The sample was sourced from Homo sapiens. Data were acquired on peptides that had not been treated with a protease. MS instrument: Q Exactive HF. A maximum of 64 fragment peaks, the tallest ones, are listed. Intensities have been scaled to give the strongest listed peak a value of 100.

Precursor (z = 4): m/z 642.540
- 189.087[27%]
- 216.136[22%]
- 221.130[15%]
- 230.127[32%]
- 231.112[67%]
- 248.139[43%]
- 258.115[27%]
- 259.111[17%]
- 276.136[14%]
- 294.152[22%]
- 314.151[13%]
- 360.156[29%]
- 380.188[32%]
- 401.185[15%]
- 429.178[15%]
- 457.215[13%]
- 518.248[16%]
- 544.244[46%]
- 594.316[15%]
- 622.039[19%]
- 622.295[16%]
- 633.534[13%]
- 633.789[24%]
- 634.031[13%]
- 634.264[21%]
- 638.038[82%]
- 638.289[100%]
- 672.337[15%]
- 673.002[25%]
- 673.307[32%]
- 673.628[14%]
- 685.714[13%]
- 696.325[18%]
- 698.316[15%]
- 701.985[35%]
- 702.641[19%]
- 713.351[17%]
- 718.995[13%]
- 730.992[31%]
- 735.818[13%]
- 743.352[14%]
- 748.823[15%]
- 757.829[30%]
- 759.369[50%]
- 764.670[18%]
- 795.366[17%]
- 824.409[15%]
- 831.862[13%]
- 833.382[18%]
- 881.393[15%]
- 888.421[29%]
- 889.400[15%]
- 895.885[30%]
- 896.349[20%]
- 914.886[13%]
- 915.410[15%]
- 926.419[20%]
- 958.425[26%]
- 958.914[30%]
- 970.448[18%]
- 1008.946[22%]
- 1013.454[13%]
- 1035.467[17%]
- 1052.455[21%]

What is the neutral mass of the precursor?
2566.131 Da [(m/z − 1.00728) × 4].

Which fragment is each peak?
189.09 int TS | 216.14 int SK | 248.14 a2 | 259.11 b2-NH3 | 276.14 b2 | 294.15 y2 | 360.16 b3-NH3 | 380.19 y6²⁺ | 457.22 y3 | 518.25 y8²⁺ | 544.24 y4 | 638.04 prec-H2O⁴⁺ | 638.29 prec-NH3⁴⁺ | 672.34 y5 | 698.32 y12²⁺ | 701.99 y18³⁺ | 730.99 y19³⁺ | 757.83 b14-H2O²⁺ | 759.37 y6 | 764.67 y20³⁺ | 824.41 y7-CH4SO | 831.86 b15-NH3²⁺ | 833.38 y14²⁺ | 888.42 y7 | 895.89 b16-H2O²⁺ | 958.43 y16²⁺ | 1008.95 y17²⁺ | 1035.47 y8 | 1052.46 y18²⁺

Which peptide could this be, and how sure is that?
{"QFTSSTSYNRGDSTFESKSYKM[Oxidation]": "99%"}

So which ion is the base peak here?
At m/z 638.289 the ion is prec-NH3⁴⁺, which denotes the whole peptide after loss of ammonia.

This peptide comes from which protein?
Fibrinogen alpha chain (FGA, P02671), residues 582 to 603.

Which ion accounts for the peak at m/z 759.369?
Ion y6 is the peak at m/z 759.369: the last 6 residues (SKSYKM), charge 1+.

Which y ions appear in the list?
y2, y3, y4, y5, y6, y7, y8, y12, y14, y16, y17, y18, y19 and y20.